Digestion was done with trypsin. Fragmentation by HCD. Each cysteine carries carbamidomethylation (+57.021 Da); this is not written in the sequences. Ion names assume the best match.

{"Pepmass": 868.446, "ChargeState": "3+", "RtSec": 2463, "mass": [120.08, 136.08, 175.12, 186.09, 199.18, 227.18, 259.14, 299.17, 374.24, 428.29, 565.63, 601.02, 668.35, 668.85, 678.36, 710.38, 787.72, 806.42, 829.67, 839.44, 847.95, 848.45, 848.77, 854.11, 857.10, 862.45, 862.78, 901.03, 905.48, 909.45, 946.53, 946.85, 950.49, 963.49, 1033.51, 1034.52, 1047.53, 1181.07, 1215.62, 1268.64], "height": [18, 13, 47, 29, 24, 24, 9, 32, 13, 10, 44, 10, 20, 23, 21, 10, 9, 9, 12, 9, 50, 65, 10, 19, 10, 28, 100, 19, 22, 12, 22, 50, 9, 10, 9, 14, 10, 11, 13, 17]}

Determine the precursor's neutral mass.
Result 2602.316 Da; calc: (m/z − 1.00728) × 3.

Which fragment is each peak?
y1	175.12
y6	678.36
y7	806.42
y8	905.48
y9	1034.52
y11	1268.64
y14^2	847.95
b2	227.18
b3	374.24
b7	909.45
b10^2	668.35
b15^2	963.49
b17^2	1047.53
y2-NH3	259.14
y14-NH3^2	839.44
y17-NH3^2	1033.51
a2	199.18
p-H2O^3	862.45
p-NH3^3	862.78
imm F	120.08
imm Y	136.08
b10^2 13C	668.85
y14^2 13C	848.45

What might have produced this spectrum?
LLFFWSDRRNPHEVQPAYATR (99%)